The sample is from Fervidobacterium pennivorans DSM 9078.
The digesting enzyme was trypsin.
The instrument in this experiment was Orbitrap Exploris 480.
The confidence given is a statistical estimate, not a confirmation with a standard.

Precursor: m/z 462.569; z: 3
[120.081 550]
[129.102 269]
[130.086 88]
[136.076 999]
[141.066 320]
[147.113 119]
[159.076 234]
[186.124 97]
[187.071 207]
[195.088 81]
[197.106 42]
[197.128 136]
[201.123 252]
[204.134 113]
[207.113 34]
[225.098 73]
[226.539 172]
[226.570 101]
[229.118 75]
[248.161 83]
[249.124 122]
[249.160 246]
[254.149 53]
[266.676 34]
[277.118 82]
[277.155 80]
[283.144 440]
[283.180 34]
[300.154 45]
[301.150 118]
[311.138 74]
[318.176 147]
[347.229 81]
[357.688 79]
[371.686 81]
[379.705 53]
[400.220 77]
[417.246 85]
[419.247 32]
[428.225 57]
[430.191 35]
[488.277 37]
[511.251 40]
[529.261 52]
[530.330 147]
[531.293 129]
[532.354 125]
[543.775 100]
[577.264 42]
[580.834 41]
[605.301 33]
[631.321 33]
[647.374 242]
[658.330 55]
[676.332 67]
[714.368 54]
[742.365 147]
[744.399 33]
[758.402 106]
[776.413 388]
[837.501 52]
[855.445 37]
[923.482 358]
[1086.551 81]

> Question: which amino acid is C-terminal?
Lysine (K)

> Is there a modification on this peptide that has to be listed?
Nope.

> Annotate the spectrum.
147.11 [y1 +K]; 248.16 [y2 +T]; 347.23 [y3 +V]; 532.35 [y5 +GK]; 266.68 [y5^2]; 647.37 [y6 +D]; 776.41 [y7 +E]; 923.48 [y8 +F]; 1086.55 [y9 +Y]; 543.78 [y9^2]; 187.07 [b2 +AD]; 300.15 [b3 +I]; 129.10 [y1-H2O]; 130.09 [y1-NH3]; 758.40 [y7-H2O]; 379.71 [y7-H2O^2]; 159.08 [a2]; 186.12 [int(GK)]; 201.12 [int(VT)]; 229.12 [int(DI)]; 249.12 [int(FE-CO)]; 249.16 [int(IY-CO)]; 277.12 [int(FE)]; 277.16 [int(IY)]; 283.14 [int(YF-CO)]; 301.15 [int(DGK)]; 311.14 [int(YF)]; 400.22 [int(DGKV)]; 430.19 [int(EDGK)]; 120.08 [Imm-F]; 136.08 [Imm-Y]

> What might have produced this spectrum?
* ADIYFEDGKVTK, secure

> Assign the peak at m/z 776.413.
m/z 776.413 corresponds to y7, i.e. the last 7 residues (EDGKVTK), charge 1+.

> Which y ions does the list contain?
y1, y2, y3, y5, y6, y7, y8 and y9.

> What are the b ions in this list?
b2 and b3.